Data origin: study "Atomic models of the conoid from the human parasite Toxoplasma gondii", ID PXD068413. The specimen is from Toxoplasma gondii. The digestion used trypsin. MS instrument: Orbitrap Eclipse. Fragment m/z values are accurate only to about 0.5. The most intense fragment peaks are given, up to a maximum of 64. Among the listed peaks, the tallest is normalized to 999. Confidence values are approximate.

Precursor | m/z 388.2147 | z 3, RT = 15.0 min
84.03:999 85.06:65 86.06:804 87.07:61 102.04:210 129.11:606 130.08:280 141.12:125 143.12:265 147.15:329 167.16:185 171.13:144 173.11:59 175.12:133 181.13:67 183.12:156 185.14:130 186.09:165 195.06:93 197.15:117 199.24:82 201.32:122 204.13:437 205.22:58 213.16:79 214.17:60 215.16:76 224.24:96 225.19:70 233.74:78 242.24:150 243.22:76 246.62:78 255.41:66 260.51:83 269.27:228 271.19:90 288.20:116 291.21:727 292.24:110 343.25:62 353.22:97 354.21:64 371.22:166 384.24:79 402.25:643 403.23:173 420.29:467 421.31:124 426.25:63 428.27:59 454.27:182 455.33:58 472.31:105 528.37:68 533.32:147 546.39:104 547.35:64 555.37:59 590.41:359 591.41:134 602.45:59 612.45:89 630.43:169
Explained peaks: 147.15 = y1 | 204.13 = y2 | 291.21 = y3 | 420.29 = y4 | 533.32 = y5 | 590.41 = y6 | 242.24 = b2 | 371.22 = b3 | 472.31 = b4 | 630.43 = b6 | 129.11 = y1-H2O | 402.25 = y4-H2O | 224.24 = b2-H2O | 353.22 = b3-H2O | 454.27 = b4-H2O | 555.37 = b5-H2O | 343.25 = a3 | 186.09 = b3 2+ or y2-H2O | 86.06 = imm. L/I | 421.31 = y4 isotope | 591.41 = y6 isotope
Peptide candidates:
#1 KIETTGLESGK (99%)
Precursor mass error: -1.6 ppm
Intensity explained: 53%
Bonds covered: 9 of 10
From protein: Uncharacterized protein (TGME49_230850, A0A125YFA7)
Residues: 174-184
Organism: Toxoplasma gondii
Measured neutral mass: 1161.622 Da
Order not shown by the fragments: K1-I2